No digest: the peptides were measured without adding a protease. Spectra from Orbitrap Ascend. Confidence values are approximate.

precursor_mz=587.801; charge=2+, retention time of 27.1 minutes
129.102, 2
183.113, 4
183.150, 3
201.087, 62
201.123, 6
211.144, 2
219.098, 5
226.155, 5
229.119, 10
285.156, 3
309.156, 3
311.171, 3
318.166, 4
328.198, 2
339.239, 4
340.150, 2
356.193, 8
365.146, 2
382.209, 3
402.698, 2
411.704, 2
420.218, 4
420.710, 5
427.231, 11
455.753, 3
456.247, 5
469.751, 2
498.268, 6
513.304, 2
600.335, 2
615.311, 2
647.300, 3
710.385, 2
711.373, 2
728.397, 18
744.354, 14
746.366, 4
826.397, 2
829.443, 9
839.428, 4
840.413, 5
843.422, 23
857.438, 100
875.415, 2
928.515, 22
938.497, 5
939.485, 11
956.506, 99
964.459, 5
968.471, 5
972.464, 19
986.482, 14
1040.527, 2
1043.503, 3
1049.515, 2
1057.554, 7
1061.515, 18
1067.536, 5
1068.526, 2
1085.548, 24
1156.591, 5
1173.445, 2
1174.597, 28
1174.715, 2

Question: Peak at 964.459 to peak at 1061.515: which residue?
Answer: Observed difference: 97.056. Matching residue: proline (P). Residue mass: 97.053.

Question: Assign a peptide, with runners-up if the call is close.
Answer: LPKSSSQEVEA (confidence 99%)

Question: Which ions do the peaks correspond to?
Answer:
183.15 a2
201.09 y2-H2O
201.12 internal EV-CO
211.14 b2
219.10 y2
226.16 internal PK
229.12 internal EV
318.17 y3
339.24 b3
420.22 b8-H2O(2+)
420.71 b8-NH3(2+)
469.75 b9-H2O(2+)
513.30 b5
600.34 b6
615.31 internal PKSSSQ
710.39 b7-H2O
711.37 b7-NH3
728.40 b7
829.44 a8
839.43 b8-H2O
840.41 b8-NH3
857.44 b8
928.52 a9
938.50 b9-H2O
939.49 b9-NH3
956.51 b9
964.46 y9
1043.50 y10-H2O
1057.55 a10
1061.52 y10
1067.54 b10-H2O
1068.53 b10-NH3
1085.55 b10
1174.60 precursor

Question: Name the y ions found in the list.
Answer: y2, y3, y9 and y10.

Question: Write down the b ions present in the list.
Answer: b2, b3, b5, b6, b7, b8, b9 and b10.